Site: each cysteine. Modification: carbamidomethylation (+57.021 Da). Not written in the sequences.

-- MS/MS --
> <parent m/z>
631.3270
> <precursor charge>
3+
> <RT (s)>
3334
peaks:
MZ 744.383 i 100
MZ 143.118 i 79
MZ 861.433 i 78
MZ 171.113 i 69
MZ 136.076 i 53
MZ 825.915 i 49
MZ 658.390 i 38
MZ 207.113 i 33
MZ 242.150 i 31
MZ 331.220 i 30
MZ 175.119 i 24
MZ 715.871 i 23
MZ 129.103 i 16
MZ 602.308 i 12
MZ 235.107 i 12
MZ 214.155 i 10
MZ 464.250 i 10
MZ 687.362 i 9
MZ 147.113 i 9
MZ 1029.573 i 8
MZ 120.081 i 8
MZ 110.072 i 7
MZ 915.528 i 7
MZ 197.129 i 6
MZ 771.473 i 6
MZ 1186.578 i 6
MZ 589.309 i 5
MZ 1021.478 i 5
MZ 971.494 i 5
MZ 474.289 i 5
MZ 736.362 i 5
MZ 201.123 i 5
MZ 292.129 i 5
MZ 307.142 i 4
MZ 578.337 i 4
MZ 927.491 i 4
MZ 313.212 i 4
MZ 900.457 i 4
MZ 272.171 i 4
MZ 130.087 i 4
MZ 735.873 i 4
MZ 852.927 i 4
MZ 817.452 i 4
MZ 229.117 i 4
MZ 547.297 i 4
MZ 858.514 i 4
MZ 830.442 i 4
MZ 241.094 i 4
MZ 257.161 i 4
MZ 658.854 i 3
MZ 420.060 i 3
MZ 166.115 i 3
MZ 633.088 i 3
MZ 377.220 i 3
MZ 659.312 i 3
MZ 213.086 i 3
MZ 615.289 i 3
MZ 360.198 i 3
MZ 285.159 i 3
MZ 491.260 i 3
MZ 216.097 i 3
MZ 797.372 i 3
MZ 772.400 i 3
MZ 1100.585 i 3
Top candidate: AVAYGGGISQAQIETDRR - secure, 99%
PTMs: none
Calculated mass: 1890.9548 Da
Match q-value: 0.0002
Neutral mass: 1890.959 Da
Order taken from the database: A1-V2, S9-E14, T15-D16
Annotation:
136.08	immonium Y
143.12	a2
166.12	y2²⁺
171.11	b2
175.12	y1
201.12	IS internal
207.11	AY-CO internal
214.16	a3
216.10	SQ internal
235.11	AY internal
242.15	b3
292.13	AYG internal
313.21	y2-H2O
331.22	y2
547.30	y4
602.31	y10²⁺
658.85	y11²⁺
659.31	y5-NH3
687.36	y12²⁺
715.87	y13²⁺
735.87	y14-NH3²⁺
744.38	y14²⁺
772.40	y6-NH3
825.92	y15²⁺
852.93	y16-NH3²⁺
861.43	y16²⁺
900.46	y7-NH3
971.49	y8-NH3
1186.58	y10-NH3

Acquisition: The sample was taken from Tenebrio molitor. Protease used: trypsin. Tandem mass spectra were obtained on Q Exactive HF by means of HCD fragmentation.